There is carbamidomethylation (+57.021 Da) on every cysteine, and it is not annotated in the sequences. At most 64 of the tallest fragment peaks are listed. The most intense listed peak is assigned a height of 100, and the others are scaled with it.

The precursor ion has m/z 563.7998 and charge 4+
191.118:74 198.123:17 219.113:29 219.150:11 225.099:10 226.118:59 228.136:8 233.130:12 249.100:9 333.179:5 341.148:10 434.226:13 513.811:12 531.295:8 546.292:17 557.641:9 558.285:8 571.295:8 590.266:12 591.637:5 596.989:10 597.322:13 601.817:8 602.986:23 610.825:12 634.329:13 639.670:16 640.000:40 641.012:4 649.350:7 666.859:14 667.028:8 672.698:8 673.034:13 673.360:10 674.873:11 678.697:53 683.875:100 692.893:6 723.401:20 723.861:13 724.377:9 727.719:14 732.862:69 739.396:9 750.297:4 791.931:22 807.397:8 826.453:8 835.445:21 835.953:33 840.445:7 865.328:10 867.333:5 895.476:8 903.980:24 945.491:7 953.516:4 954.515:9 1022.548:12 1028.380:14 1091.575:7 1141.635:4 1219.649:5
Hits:
1. AFVQHSHLIQHQRVHTGEK, very strong, 99%
Calculated mass: 2251.1723 Da | Error: -1.0 ppm | Matched intensity: 39% | Bond coverage: 13 of 18 | Organism: Homo sapiens | Neutral mass: 2251.170 Da | Order taken from the database: V3-Q4, S6-H7, V14-H15, G17-K19
Peaks accounted for:
mz,ion
191.118,a2
219.113,b2
333.179,y3
434.226,y4
546.292,y9²⁺
601.817,y10-NH3²⁺
602.986,y15³⁺
666.859,y11²⁺
678.697,y17³⁺
723.401,y12²⁺
727.719,y18³⁺
791.931,b13²⁺
807.397,b7
826.453,y7
835.445,y14²⁺
835.953,y14²⁺ iso1
895.476,y15-NH3²⁺
903.980,y15²⁺
954.515,y8
1091.575,y9
1219.649,y10

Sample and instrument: The sample was taken from Homo sapiens. Conditions of this sample: strain: U2OS; treatment: hydroxyurea; time: 24 h; extract: His10-SUMO-2 conjugate purification (denaturing). enzyme=trypsin. The technique used to fragment the peptides was HCD.